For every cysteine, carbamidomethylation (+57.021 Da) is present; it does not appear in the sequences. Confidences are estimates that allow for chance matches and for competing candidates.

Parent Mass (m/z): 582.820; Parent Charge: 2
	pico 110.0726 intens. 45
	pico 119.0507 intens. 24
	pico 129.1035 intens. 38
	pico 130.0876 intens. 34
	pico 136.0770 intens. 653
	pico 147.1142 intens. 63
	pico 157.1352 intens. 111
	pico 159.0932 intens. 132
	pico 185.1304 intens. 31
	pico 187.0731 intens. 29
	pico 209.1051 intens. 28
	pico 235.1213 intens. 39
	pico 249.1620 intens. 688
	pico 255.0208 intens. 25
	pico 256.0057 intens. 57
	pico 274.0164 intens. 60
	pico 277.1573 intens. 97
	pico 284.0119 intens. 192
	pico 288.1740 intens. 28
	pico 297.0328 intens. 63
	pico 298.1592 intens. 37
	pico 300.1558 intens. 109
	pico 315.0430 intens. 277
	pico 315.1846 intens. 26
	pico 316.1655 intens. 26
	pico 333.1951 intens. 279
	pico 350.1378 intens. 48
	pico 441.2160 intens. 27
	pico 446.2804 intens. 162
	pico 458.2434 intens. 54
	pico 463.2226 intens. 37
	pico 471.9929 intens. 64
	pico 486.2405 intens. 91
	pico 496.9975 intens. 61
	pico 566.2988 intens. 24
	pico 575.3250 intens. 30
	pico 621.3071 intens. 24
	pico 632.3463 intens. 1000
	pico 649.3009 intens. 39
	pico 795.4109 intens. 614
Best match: QKIYGELWK
Reliability: high
Calculated monoisotopic mass: 1163.6339 Da
Explained intensity: 76%
Bond coverage: 6 of 8
Organism: Homo sapiens
Order not shown by the fragments: Q1-I3
Fragment annotation: 129.1035 y1-18, 130.0876 y1-17, 136.0770 imm. Y, 147.1142 y1, 159.0932 imm. W, 187.0731 internal-GE, 249.1620 internal-IY-28, 277.1573 internal-IY, 300.1558 internal-GEL, 315.1846 y2-18, 316.1655 y2-17, 333.1951 y2, 350.1378 internal-YGE, 446.2804 y3, 463.2226 internal-IYGE, 486.2405 internal-GELW, 575.3250 y4, 632.3463 y5, 795.4109 y6

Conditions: Sample origin: Homo sapiens. Acquired with HCD fragmentation.